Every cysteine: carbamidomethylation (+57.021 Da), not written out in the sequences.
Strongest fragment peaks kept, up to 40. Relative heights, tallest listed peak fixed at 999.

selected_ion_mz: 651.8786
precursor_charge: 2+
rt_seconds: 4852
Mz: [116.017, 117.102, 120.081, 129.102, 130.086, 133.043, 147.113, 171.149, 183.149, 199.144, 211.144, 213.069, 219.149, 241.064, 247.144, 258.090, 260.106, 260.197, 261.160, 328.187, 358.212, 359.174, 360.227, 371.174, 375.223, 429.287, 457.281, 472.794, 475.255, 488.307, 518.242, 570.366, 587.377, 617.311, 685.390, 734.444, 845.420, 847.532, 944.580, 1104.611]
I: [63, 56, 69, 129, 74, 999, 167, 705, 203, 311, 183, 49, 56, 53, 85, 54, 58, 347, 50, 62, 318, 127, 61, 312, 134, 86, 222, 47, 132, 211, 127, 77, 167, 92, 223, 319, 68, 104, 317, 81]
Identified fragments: 133.043 -> immonium C(cam); 171.149 -> a2; 260.197 -> y2; 734.444 -> y6; 358.212 -> PIF internal; 944.580 -> y8; 371.174 -> CPI internal; 199.144 -> b2; 685.390 -> PIFVLD internal; 457.281 -> PIFV internal; 488.307 -> y4; 183.149 -> PI-28 internal; 211.144 -> PI internal; 147.113 -> y1; 587.377 -> y5; 375.223 -> y3; 475.255 -> FVLD internal; 129.102 -> y1-18; 359.174 -> b3; 518.242 -> CPIF internal; 847.532 -> y7; 247.144 -> FV internal; 1104.611 -> y9; 570.366 -> PIFVL internal; 130.086 -> y1-17; 120.081 -> immonium F; 328.187 -> VLD internal; 360.227 -> IFV internal; 260.106 -> VC internal; 219.149 -> FV-28 internal; 258.090 -> CP internal; 261.160 -> IF internal; 472.794 -> y8^2
Likeliest peptide: VVCPIFVLDLK
Posterior probability: 0.99
Molecular formula: C62H103N13O15S; Monoisotopic mass: 1301.7417 Da; Cleavages seen: 9 of 10; Protein match: Secretoglobin family 1D member (JEQ12_011129, A0A835ZUL5); Protein positions: 22-32; Species: Ovis aries; Measured neutral mass: 1301.743 Da

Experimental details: Derived from Ovis aries. The sample: strain: hair sheep. Protease used: trypsin. Instrument of acquisition: Q Exactive Plus.